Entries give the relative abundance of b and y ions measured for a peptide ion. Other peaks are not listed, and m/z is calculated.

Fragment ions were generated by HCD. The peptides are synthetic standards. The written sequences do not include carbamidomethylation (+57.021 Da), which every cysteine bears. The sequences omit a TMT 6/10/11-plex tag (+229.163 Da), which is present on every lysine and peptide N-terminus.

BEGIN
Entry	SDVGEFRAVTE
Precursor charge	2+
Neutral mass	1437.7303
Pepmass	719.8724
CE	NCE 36
pk 148.060 9 (y1)
pk 249.108 38 (y2)
pk 288.161 3 (y5 2+)
pk 317.202 18 (b1)
pk 348.177 1 (y3)
pk 419.214 1 (y4)
pk 432.229 100 (b2)
pk 510.769 45 (b7 2+)
pk 531.298 21 (b3)
pk 546.288 13 (b8 2+)
pk 575.315 5 (y5)
pk 588.319 15 (b4)
pk 595.822 14 (b9 2+)
pk 646.346 17 (b10 2+)
pk 717.362 69 (b5)
pk 722.383 50 (y6)
pk 851.426 2 (y7)
pk 864.430 9 (b6)
pk 908.447 12 (y8)
pk 1007.516 36 (y9)
pk 1122.543 6 (y10)
END

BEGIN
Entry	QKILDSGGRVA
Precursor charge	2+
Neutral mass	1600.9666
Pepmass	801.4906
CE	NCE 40
pk 189.123 3 (y2)
pk 459.267 4 (y5)
pk 528.845 25 (b5 2+)
pk 546.299 100 (y6)
pk 572.361 5 (b6 2+)
pk 600.871 8 (b7 2+)
pk 629.382 6 (b8 2+)
pk 661.326 5 (y7)
pk 707.433 13 (b9 2+)
pk 715.487 13 (b2)
pk 774.410 4 (y8)
pk 828.571 9 (b3)
pk 887.495 3 (y9)
pk 941.655 6 (b4)
pk 1056.682 24 (b5)
pk 1200.735 2 (b7)
END

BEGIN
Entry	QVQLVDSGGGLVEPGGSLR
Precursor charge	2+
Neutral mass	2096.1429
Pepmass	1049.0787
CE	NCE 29
pk 175.119 15 (y1)
pk 288.203 2 (y2)
pk 358.229 63 (b1)
pk 457.297 37 (b2)
pk 489.278 2 (y5)
pk 585.356 48 (b3)
pk 586.331 100 (y6)
pk 698.440 38 (b4)
pk 715.373 12 (y7)
pk 797.508 28 (b5)
pk 814.442 6 (y8)
pk 912.535 58 (b6)
pk 927.526 3 (y9)
pk 984.547 9 (y10)
pk 999.567 10 (b7)
pk 1041.569 8 (y11)
pk 1056.589 4 (b8)
pk 1098.590 15 (y12)
pk 1113.610 4 (b9)
pk 1170.632 8 (b10)
pk 1185.622 87 (y13)
pk 1283.716 14 (b11)
pk 1300.649 41 (y14)
pk 1382.784 19 (b12)
pk 1399.718 34 (y15)
pk 1511.827 43 (b13)
pk 1512.802 40 (y16)
pk 1640.860 22 (y17)
pk 1739.929 23 (y18)
pk 1923.038 3 (b18)
END

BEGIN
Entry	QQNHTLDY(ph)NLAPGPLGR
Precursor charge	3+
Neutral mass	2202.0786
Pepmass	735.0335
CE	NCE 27
pk 175.119 3 (y1)
pk 232.140 3 (y2)
pk 298.679 5 (y6 2+)
pk 334.198 1 (y7 2+)
pk 369.198 12 (b4 2+)
pk 419.722 27 (b5 2+)
pk 442.277 3 (y4)
pk 476.264 11 (b6 2+)
pk 486.287 1 (b2)
pk 499.299 5 (y5)
pk 533.778 20 (b7 2+)
pk 596.352 100 (y6)
pk 600.330 5 (b3)
pk 655.292 13 (b8 2+)
pk 667.389 38 (y7)
pk 712.314 48 (b9 2+)
pk 737.389 8 (b4)
pk 768.856 42 (b10 2+)
pk 780.473 7 (y8)
pk 804.374 36 (b11 2+)
pk 838.437 3 (b5)
pk 894.516 4 (y9)
pk 951.521 1 (b6)
pk 1137.545 4 (y10)
pk 1252.572 5 (y11)
pk 1365.656 4 (y12)
pk 1466.704 1 (y13)
END

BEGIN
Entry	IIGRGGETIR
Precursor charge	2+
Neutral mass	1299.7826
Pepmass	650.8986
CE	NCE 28
pk 175.119 100 (y1)
pk 288.203 10 (y2)
pk 343.254 22 (b1)
pk 389.251 19 (y3)
pk 456.338 10 (b2)
pk 456.777 6 (b7 2+)
pk 479.775 3 (y9 2+)
pk 507.301 8 (b8 2+)
pk 513.360 3 (b3)
pk 563.843 11 (b9 2+)
pk 632.336 17 (y6)
pk 669.461 5 (b4)
pk 788.437 2 (y7)
pk 845.459 5 (y8)
pk 912.546 13 (b7)
pk 958.543 5 (y9)
pk 1013.594 9 (b8)
pk 1126.678 28 (b9)
END

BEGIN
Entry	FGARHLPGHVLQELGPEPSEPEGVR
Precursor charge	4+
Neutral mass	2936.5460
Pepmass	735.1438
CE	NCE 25
pk 401.563 7 (b9 3+)
pk 434.586 3 (b10 3+)
pk 435.719 41 (y8 2+)
pk 456.274 3 (b6 2+)
pk 472.280 7 (b11 3+)
pk 514.967 17 (b12 3+)
pk 548.767 52 (y10 2+)
pk 557.304 17 (y5)
pk 557.981 83 (b13 3+)
pk 577.278 34 (y11 2+)
pk 595.676 38 (b14 3+)
pk 601.841 10 (b9 2+)
pk 614.683 62 (b15 3+)
pk 633.820 10 (y12 2+)
pk 647.034 10 (b16 3+)
pk 651.375 10 (b10 2+)
pk 686.347 3 (y6)
pk 690.048 52 (b17 3+)
pk 707.917 21 (b11 2+)
pk 722.399 3 (b18 3+)
pk 771.946 14 (b12 2+)
pk 773.379 7 (y7)
pk 794.424 7 (b20 3+)
pk 836.468 41 (b13 2+)
pk 870.432 100 (y8)
pk 893.010 62 (b14 2+)
pk 921.520 79 (b15 2+)
pk 999.474 7 (y9)
pk 1034.568 24 (b17 2+)
pk 1096.527 41 (y10)
pk 1153.548 48 (y11)
pk 1266.632 7 (y12)
END

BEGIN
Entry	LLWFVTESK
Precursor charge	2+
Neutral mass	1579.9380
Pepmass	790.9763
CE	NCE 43
pk 343.254 100 (b1)
pk 376.276 17 (y1)
pk 456.338 72 (b2)
pk 463.308 31 (y2)
pk 592.350 11 (y3)
pk 642.418 30 (b3)
pk 693.398 23 (y4)
pk 789.486 18 (b4)
pk 792.466 13 (y5)
pk 888.555 6 (b5)
pk 939.535 11 (y6)
pk 989.602 3 (b6)
pk 1125.614 6 (y7)
pk 1238.698 3 (y8)
END

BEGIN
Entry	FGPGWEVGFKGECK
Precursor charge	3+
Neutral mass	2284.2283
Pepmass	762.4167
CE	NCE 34
pk 376.276 35 (y1)
pk 377.239 100 (b1)
pk 434.260 67 (b2)
pk 531.313 4 (b3)
pk 536.306 43 (y2)
pk 540.318 29 (y5 2+)
pk 588.334 19 (b4)
pk 613.852 23 (y6 2+)
pk 642.363 59 (y7 2+)
pk 665.349 14 (y3)
pk 691.897 70 (y8 2+)
pk 722.370 71 (y4)
pk 774.414 25 (b5)
pk 782.440 48 (b10 2+)
pk 810.951 11 (b11 2+)
pk 849.458 17 (y10 2+)
pk 875.472 28 (b12 2+)
pk 877.969 16 (y11 2+)
pk 903.456 45 (b6)
pk 926.495 51 (y12 2+)
pk 955.006 84 (y13 2+)
pk 1002.525 15 (b7)
pk 1059.546 10 (b8)
pk 1079.628 9 (y5)
pk 1226.697 6 (y6)
pk 1283.718 12 (y7)
pk 1382.787 4 (y8)
END

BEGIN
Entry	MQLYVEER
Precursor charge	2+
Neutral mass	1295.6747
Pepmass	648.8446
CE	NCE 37
pk 175.119 100 (y1)
pk 304.162 98 (y2)
pk 361.211 35 (b1)
pk 433.204 7 (y3)
pk 489.269 61 (b2)
pk 532.273 8 (y4)
pk 602.353 70 (b3)
pk 695.336 12 (y5)
pk 765.417 64 (b4)
pk 808.420 12 (y6)
pk 864.485 24 (b5)
pk 936.479 14 (y7)
pk 993.528 21 (b6)
pk 1122.570 9 (b7)
END

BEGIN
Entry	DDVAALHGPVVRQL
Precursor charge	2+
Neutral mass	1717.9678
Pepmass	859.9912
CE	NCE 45
pk 132.102 1 (y1)
pk 260.160 2 (y2)
pk 345.197 26 (b1)
pk 416.262 5 (y3)
pk 460.224 100 (b2)
pk 476.258 5 (b7 2+)
pk 504.769 8 (b8 2+)
pk 515.330 2 (y4)
pk 559.292 31 (b3)
pk 602.830 2 (b10 2+)
pk 630.330 52 (b4)
pk 701.367 62 (b5)
pk 711.451 6 (y6)
pk 768.473 9 (y7)
pk 814.451 30 (b6)
pk 905.532 7 (y8)
pk 951.510 3 (b7)
pk 1018.616 4 (y9)
pk 1089.653 2 (y10)
pk 1160.690 2 (y11)
pk 1259.758 6 (y12)
END

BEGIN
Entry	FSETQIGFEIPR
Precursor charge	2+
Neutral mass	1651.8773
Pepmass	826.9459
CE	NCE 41
pk 175.119 56 (y1)
pk 272.172 90 (y2)
pk 377.239 47 (b1)
pk 385.256 57 (y3)
pk 464.271 28 (b2)
pk 514.298 8 (y4)
pk 593.313 56 (b3)
pk 661.367 7 (y5)
pk 694.361 40 (b4)
pk 718.388 24 (y6)
pk 822.419 100 (b5)
pk 831.472 15 (y7)
pk 935.504 26 (b6)
pk 959.531 10 (y8)
pk 992.525 50 (b7)
pk 1060.579 25 (y9)
pk 1139.593 16 (b8)
pk 1189.621 8 (y10)
pk 1268.636 16 (b9)
pk 1276.653 24 (y11)
pk 1381.720 1 (b10)
END